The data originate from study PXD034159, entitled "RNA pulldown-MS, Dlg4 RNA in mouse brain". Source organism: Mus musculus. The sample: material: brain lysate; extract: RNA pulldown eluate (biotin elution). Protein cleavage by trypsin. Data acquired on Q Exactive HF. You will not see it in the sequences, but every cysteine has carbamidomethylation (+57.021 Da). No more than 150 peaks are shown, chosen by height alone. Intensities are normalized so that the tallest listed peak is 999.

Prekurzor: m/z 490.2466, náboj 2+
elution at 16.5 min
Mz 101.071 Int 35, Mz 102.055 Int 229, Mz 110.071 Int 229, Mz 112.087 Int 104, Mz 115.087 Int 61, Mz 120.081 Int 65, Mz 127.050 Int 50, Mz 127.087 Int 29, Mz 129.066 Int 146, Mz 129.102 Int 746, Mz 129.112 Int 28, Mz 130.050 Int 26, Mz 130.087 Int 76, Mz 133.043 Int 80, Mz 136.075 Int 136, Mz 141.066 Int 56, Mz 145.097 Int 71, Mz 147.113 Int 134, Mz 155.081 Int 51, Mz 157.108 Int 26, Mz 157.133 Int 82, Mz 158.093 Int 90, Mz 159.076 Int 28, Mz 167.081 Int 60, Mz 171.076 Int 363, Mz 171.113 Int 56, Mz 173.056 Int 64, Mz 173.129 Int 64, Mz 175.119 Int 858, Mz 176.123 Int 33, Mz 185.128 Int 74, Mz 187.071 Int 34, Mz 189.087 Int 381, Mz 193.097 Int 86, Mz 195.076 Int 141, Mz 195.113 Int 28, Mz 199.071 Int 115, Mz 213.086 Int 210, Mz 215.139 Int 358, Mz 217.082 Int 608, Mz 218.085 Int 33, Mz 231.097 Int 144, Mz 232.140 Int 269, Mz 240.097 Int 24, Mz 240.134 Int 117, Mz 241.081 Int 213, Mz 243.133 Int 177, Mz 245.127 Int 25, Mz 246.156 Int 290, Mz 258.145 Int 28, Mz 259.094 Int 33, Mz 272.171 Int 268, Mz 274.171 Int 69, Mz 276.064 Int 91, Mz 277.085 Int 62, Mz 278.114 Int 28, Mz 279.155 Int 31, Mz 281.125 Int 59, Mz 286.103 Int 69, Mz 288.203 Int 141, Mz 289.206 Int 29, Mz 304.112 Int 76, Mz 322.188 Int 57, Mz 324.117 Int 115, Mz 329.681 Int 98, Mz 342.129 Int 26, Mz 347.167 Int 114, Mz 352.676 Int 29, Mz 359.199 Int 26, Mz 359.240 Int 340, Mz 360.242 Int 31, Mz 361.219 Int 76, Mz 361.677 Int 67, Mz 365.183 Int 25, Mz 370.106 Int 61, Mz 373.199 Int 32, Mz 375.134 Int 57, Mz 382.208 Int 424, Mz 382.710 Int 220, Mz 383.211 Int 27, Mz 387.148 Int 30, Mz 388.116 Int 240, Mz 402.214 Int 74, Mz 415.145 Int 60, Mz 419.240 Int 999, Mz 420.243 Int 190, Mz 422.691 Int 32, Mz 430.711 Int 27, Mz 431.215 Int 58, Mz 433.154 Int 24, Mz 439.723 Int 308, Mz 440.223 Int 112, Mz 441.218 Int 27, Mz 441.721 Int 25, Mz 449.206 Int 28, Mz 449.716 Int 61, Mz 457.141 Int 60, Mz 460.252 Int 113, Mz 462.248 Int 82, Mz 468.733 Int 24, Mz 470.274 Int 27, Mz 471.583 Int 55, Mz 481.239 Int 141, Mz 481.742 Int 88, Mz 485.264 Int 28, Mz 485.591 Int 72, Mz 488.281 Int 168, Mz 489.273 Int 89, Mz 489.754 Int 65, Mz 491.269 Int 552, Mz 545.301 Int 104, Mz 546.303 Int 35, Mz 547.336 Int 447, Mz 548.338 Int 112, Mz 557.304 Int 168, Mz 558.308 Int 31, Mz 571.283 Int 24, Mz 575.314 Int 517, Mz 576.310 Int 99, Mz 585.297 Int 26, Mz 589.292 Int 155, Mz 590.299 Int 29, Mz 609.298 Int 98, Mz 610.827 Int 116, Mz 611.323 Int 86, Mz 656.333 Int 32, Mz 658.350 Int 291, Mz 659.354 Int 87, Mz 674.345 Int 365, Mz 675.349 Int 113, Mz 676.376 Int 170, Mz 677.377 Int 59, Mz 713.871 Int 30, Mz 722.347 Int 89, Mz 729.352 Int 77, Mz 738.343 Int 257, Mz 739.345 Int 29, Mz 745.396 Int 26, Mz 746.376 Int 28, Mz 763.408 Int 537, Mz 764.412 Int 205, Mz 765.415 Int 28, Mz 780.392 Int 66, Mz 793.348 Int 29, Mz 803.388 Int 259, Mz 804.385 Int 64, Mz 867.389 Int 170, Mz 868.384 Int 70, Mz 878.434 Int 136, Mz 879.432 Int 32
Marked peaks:
175.12 y1
322.19 y2
419.24 y3
547.34 y4
274.17 y4++
676.38 y5
763.41 y6
382.21 y6++
878.43 y7
439.72 y7++
217.08 b2
304.11 b3
433.15 b4
157.11 y1-H2O
158.09 y1-NH3
402.21 y3-NH3
745.40 y6-H2O
746.38 y6-NH3
373.20 y6-H2O++
199.07 b2-H2O
286.10 b3-H2O
415.15 b4-H2O
189.09 a2
481.24 p-H2O++
102.06 immonium E
112.09 immonium R-NH3
120.08 immonium F
129.11 immonium R
176.12 y1 13C
218.09 b2 13C
382.71 y6++ 13C
383.21 y6++ 13C2
420.24 y3 13C
440.22 y7++ 13C
481.74 p-H2O++ 13C
548.34 y4 13C
677.38 y5 13C
764.41 y6 13C
765.42 y6 13C2
879.43 y7 13C
Best match: TDSEKPFR, almost certain, 99%
Modified residues: none
Molecular formula: C42H66N12O15
Theoretical neutral mass: 978.4771 Da
Mass error: +1.6 ppm
Share of listed intensity explained: 38%
Cleavages seen: 7 of 7
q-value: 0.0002
Species: Mus musculus
Stretches of unproven order: none
Apparently also in the isolation window: IEETM[Oxidation]SVR, 2+, precursor 490.74. Ions: b2 243.13, y3 361.22, y5 609.30, y6 738.34, y7 867.39